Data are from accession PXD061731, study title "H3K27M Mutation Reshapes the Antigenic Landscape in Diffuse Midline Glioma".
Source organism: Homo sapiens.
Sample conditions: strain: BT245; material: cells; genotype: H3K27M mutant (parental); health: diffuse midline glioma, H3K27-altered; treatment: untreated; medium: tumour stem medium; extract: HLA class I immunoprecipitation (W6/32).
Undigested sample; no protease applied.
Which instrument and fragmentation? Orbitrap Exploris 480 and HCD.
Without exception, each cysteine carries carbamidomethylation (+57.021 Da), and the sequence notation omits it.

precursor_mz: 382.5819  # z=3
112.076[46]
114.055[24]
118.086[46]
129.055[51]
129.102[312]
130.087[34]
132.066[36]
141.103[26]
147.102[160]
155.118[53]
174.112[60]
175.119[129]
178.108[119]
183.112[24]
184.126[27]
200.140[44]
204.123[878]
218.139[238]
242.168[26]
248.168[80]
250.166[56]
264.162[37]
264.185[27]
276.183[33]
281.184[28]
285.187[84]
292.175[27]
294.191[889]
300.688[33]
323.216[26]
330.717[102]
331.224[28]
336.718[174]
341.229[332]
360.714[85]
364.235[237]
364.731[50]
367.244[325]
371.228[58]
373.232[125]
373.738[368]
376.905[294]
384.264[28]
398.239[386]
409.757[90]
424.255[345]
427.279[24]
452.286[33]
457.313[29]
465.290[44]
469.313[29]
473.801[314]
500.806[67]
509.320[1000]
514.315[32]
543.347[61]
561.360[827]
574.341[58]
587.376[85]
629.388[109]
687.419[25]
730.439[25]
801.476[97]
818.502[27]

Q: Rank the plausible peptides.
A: KAKNIFRIR
Certainty: high, 99%

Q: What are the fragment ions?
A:
509.320	y8++
473.801	y7++
376.905	parent-NH3+++
175.119	y1
801.476	y6-NH3
409.757	y6++
500.806	y8-NH3++
200.140	b2
465.290	y7-NH3++
818.502	y6
183.112	b2-NH3
427.279	y3-NH3

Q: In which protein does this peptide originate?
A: Neuroepithelial cell-transforming gene 1 protein (NET1, Q7Z628), residues 461 to 469.

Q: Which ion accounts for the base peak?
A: The signal at m/z 509.320 corresponds to y8++, namely the last 8 residues (AKNIFRIR), charge 2+.

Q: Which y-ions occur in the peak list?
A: y1, y6, y7 and y8.

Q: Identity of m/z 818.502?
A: m/z 818.502 is assigned as y6, that is, the last 6 residues (NIFRIR), charge 1+.